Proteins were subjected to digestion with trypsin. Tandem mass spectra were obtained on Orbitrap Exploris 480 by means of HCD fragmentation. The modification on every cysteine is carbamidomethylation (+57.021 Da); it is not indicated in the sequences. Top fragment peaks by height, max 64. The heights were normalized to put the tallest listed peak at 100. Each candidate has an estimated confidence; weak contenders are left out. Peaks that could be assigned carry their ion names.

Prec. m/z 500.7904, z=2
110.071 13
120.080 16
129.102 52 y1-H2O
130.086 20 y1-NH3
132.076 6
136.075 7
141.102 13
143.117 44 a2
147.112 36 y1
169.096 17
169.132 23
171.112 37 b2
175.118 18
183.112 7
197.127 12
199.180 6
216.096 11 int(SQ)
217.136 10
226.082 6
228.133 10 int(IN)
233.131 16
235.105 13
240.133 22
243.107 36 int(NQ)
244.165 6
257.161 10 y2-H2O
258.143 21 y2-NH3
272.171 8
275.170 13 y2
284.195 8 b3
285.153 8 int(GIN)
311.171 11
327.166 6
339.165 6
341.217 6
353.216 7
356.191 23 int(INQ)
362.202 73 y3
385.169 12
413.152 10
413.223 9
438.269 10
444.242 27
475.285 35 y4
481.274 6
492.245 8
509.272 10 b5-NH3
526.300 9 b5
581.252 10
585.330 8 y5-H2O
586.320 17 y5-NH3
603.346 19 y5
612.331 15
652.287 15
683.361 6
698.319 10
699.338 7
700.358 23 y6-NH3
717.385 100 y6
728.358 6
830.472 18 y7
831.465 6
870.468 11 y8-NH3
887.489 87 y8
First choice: LGINQISQK
Match confidence: high
Alternative assignments: nothing close
Mods: none | Theoretical neutral mass: 999.5713 Da | Mass error: -5.0 ppm | Backbone bonds with an ion: 8 of 8 | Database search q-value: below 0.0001 | Observed mass: 999.566 Da